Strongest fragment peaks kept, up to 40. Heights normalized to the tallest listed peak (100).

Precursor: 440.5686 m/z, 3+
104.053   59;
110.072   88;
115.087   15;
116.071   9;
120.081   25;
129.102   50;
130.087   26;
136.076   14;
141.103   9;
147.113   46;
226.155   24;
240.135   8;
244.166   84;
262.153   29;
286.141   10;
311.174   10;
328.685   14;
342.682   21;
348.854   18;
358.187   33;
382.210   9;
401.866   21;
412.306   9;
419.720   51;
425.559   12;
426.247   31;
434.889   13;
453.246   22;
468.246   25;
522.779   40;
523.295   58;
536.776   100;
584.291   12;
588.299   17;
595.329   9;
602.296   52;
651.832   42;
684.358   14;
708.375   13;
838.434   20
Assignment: AAPAAAAAMAPPGPR [99%]
PTMs: none
Formula: C57H94N18O16S
Monoisotopic mass: 1318.6816 Da
Share of listed intensity explained: 23%
Cleavages seen: 7 of 14
From protein: Dihydrolipoyllysine-residue acetyltransferase component of pyruvate dehydrogenase complex, mitochondrial (Dlat, Q8BMF4)
Location: 392-406
Order taken from the database: A1-P3, M9-A10, P12-R15
Peak annotations:
| m/z | ion |
|---|---|
| 104.053 | immonium M |
| 115.087 | a2 |
| 240.135 | b3 |
| 262.153 | y5++ |
| 311.174 | b4 |
| 382.210 | b5 |
| 426.247 | y4 |
| 434.889 | parent-NH3+++ |
| 453.246 | b6 |
| 523.295 | y5 |
| 595.329 | b8 |

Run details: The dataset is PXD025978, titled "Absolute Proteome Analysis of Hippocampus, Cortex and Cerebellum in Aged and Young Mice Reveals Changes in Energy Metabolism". In terms of species, the sample is from Mus musculus. Conditions of this sample: strain: C57BL/10J; extract: SDS lysate, MED FASP LysC and trypsin digest. The sample was digested using trypsin. Instrument used: Q Exactive HF. Fragmentation used: HCD.